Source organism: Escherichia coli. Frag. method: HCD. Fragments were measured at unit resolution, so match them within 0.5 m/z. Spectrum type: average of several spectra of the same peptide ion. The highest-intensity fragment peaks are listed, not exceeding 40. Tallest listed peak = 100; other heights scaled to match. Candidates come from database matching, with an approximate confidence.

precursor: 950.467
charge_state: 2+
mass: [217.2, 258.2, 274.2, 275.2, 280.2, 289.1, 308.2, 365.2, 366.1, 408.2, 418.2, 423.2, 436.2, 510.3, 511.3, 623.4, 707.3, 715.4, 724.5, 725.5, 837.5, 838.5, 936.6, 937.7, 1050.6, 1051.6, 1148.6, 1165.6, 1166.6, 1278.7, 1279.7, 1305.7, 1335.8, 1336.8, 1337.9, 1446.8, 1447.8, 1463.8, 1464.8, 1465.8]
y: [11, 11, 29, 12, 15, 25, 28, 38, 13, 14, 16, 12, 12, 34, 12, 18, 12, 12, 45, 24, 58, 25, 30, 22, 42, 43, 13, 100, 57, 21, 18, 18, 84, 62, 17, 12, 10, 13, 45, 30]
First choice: FC[Carbamidomethyl]GAEGLN[Deamidated]NVITLSTFR
Chance of being right: 55%
Other contenders: FC[Carbamidomethyl]GAEGLNN[Deamidated]VITLSTFR 45%
Species: Escherichia coli
Interpreted peaks, assuming the first: 280.2 a2 | 308.2 b2 | 365.2 b3 | 366.1 b3 isotope | 408.2 a4 | 418.2 b4-H2O | 423.2 y3 | 436.2 b4 | 510.3 y4 | 511.3 y4 isotope | 623.4 y5 | 707.3 a7 | 724.5 y6 | 725.5 y6 isotope | 837.5 y7 | 838.5 y7 isotope | 936.6 y8 | 937.7 y8 isotope | 1050.6 y9 | 1148.6 y10-NH3 | 1165.6 y10 | 1166.6 y10 isotope | 1278.7 y11 | 1279.7 y11 isotope | 1335.8 y12 | 1336.8 y12 isotope | 1446.8 y13-H2O | 1464.8 y13 | 1465.8 y13 isotope